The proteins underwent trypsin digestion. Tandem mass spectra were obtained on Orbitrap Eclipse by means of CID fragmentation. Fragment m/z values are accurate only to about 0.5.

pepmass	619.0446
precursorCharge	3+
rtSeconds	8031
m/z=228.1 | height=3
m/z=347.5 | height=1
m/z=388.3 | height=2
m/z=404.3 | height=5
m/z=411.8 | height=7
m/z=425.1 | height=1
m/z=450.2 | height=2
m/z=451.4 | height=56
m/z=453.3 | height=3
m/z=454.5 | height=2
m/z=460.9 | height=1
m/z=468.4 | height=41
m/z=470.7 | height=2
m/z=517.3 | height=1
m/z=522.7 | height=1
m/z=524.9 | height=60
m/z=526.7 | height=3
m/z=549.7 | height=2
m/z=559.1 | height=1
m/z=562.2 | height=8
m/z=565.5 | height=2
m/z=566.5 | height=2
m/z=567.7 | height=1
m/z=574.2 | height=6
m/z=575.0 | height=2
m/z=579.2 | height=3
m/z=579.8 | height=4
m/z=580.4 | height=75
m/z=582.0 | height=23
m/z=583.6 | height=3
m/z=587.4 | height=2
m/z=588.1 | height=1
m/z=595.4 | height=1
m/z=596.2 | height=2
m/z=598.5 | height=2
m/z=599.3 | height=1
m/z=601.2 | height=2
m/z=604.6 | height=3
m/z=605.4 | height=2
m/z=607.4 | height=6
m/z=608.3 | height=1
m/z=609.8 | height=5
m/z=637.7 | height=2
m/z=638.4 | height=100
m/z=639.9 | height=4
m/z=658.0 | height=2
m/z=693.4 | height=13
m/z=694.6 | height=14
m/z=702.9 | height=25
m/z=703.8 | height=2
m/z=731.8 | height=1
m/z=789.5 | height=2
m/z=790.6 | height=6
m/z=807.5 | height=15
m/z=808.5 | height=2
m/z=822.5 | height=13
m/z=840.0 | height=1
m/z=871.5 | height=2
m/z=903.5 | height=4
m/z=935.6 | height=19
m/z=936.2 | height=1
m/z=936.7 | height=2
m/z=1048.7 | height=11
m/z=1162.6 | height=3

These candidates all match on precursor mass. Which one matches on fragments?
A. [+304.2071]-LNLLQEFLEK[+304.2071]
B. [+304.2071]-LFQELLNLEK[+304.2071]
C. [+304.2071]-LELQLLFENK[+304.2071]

Chosen: B ([+304.2071]-LFQELLNLEK[+304.2071]).

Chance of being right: 0.99
Fragment annotation: 451.4 (y(1)), 580.4 (y(2)), 807.5 (y(4)), 404.3 (y(4)++), 565.5 (b(2)), 822.5 (b(4)), 935.6 (b(5)), 468.4 (b(5)++), 1048.7 (b(6)), 524.9 (b(6)++), 638.4 (b(8)++), 702.9 (b(9)++), 790.6 (y(4)-NH3), 582.0 (y(7)++ or b(7)++), 693.4 (y(3) or b(3)), 808.5 (y(4) isotope)